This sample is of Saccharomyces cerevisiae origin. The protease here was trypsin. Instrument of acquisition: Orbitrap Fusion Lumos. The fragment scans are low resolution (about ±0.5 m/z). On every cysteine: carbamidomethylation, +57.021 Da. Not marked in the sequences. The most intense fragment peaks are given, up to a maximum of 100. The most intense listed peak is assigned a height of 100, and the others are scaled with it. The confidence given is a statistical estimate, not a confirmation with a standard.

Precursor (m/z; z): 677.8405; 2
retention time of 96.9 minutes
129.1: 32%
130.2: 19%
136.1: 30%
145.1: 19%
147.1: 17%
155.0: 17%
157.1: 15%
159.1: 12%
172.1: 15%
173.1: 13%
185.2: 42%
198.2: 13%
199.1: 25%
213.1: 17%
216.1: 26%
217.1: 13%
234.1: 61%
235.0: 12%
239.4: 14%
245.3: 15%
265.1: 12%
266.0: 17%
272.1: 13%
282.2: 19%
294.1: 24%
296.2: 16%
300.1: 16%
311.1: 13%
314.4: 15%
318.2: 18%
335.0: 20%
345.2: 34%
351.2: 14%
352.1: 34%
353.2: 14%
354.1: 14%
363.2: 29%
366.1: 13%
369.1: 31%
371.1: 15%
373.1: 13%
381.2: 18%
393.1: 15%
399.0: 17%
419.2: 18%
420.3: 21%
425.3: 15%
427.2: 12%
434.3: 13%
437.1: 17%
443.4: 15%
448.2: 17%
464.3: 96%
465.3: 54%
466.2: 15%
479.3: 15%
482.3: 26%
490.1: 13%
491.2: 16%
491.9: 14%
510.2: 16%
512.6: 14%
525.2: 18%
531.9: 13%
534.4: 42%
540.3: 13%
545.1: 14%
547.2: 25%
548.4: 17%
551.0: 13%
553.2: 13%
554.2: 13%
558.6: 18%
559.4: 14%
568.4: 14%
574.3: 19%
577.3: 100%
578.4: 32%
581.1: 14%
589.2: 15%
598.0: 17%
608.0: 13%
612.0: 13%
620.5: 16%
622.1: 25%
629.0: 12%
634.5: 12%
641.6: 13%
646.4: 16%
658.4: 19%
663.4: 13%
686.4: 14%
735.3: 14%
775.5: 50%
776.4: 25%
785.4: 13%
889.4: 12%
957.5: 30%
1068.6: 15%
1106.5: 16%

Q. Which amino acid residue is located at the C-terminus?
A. Lysine (K).

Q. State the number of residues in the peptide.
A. Its length is 12 residues.

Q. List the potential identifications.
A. GNQS[Phospho]LVVLTESK
Assignment confidence: 0.99

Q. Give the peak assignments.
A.
- y1, 147.1
- y2, 234.1
- y3, 363.2
- y4, 464.3
- y5, 577.3
- y7, 775.5
- b2, 172.1
- b3, 300.1
- y1-H2O, 129.1
- y2-H2O, 216.1
- y3-H2O, 345.2
- y6-H2O, 658.4
- y9-H3PO4, 957.5
- b2-NH3, 155.0
- b3-H2O, 282.2
- b4-H3PO4, 369.1
- b5-H3PO4, 482.3
- a3, 272.1
- prec-H3PO4^2, 629.0
- y5 iso1, 578.4
- y7 iso1, 776.4